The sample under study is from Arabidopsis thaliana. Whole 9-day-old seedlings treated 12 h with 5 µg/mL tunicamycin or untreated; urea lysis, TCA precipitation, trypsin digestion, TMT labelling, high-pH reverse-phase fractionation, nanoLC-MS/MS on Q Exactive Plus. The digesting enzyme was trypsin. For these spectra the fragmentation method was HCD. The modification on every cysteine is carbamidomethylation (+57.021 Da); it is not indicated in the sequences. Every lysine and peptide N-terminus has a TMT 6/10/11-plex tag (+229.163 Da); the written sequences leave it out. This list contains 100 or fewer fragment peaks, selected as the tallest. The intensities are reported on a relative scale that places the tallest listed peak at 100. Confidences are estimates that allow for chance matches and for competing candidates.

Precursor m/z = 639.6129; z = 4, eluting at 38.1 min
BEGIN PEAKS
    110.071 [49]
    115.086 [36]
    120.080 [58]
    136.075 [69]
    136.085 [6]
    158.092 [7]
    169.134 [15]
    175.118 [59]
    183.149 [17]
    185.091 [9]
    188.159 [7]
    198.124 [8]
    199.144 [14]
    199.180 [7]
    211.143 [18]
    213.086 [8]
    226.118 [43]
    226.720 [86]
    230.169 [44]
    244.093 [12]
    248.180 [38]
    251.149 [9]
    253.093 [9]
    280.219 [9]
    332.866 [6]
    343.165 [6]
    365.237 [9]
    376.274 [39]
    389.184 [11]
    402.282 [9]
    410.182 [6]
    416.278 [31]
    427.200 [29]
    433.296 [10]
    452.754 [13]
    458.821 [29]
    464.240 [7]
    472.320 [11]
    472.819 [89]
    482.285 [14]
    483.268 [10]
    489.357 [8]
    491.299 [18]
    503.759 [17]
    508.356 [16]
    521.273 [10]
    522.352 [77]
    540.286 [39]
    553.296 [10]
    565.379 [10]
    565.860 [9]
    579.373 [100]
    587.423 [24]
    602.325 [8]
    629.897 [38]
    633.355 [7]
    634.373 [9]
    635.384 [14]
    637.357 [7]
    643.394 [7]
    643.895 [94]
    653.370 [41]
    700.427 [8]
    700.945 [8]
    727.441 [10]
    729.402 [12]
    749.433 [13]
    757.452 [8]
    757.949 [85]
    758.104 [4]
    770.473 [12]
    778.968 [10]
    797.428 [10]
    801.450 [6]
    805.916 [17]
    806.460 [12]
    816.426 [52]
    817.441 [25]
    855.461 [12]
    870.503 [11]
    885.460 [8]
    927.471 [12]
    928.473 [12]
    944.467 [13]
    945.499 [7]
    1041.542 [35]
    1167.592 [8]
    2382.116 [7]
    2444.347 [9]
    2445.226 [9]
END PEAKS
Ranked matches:
* KPFLVNELDPQYLLHDR: high, 99%
Monoisotopic mass: 2554.4313 Da; Precursor error: -3.5 ppm; Intensity explained: 62%; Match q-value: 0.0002; Precursor neutral mass: 2554.422 Da
Peak identities:
b6^2: 579.37
b7^2: 643.90
b4^2: 472.82
b9^2: 757.95
b5^2: 522.35
Y immonium: 136.08
y1: 175.12
F immonium: 120.08
y6: 816.43
H immonium: 110.07
whole tag: 230.17
int(PQ): 226.12
y5: 653.37
y4: 540.29
y8: 1041.54
b3^2: 416.28
y3: 427.20
y6+i: 817.44
b1: 587.42
b7-NH3^2: 635.38
b9-NH3^2: 749.43
y7-NH3+i: 928.47
y7-NH3: 927.47
int(NE): 244.09
b11^2: 870.50
int(PQY): 389.18
y8^2: 521.27
int(LH): 251.15
int(DP-CO): 185.09
int(HD): 253.09
int(PQ-CO): 198.12
b8^2: 700.43
int(DP): 213.09
y7-NH3^2: 464.24
y1-NH3: 158.09
y3-NH3: 410.18
int(VNE): 343.17